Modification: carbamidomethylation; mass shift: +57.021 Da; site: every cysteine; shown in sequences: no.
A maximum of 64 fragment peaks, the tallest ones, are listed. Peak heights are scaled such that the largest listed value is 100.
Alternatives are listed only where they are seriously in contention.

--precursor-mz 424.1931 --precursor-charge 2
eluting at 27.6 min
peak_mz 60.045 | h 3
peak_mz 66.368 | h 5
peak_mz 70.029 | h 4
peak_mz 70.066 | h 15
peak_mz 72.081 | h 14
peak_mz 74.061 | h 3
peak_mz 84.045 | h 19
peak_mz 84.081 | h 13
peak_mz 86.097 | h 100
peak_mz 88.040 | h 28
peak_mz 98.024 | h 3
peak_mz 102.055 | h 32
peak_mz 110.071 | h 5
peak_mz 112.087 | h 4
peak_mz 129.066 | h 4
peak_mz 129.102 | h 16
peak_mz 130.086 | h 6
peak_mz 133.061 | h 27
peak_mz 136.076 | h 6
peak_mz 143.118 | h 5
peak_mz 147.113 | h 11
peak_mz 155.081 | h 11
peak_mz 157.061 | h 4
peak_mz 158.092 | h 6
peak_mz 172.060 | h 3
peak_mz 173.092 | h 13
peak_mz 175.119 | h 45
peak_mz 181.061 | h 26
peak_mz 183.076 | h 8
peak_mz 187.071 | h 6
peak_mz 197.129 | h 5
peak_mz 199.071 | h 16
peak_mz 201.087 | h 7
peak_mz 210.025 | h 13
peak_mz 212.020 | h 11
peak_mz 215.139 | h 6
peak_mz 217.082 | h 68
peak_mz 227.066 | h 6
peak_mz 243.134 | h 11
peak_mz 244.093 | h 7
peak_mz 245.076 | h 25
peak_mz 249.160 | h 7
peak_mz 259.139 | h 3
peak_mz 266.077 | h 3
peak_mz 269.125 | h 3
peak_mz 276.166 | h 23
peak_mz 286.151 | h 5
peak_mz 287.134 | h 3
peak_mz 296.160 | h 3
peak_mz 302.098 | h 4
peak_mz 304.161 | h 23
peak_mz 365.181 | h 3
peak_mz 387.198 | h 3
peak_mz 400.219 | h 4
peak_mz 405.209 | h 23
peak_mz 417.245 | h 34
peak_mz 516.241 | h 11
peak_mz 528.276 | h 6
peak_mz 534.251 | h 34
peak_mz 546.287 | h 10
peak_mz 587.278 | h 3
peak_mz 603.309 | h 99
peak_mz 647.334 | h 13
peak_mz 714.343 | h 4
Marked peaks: 175.119 -> y1 +R, 417.245 -> y3 +EI, 546.287 -> y4 +E, 603.309 -> y5 +G, 245.076 -> b2 +ED, 302.098 -> b3 +G, 158.092 -> y1-NH3, 400.219 -> y3-NH3, 528.276 -> y4-H2O, 227.066 -> b2-H2O, 102.055 -> a1, 217.082 -> a2, 187.071 -> internal GE, 215.139 -> internal EI-CO, 243.134 -> internal EI, 84.045 -> immonium E-H2O, 86.097 -> immonium L/I, 88.040 -> immonium D, 112.087 -> immonium R-NH3
Likeliest peptide: EDGEEIR (confidence 55%); or EDGEIER (confidence 30%)
The order of two neighbouring residues is in doubt.
Neutral mass: 846.372 Da

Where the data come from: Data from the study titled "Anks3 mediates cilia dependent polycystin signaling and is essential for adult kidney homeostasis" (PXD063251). Species sampled: Mus musculus. Enzymatic digestion was performed using trypsin. The instrument used was Q Exactive Plus.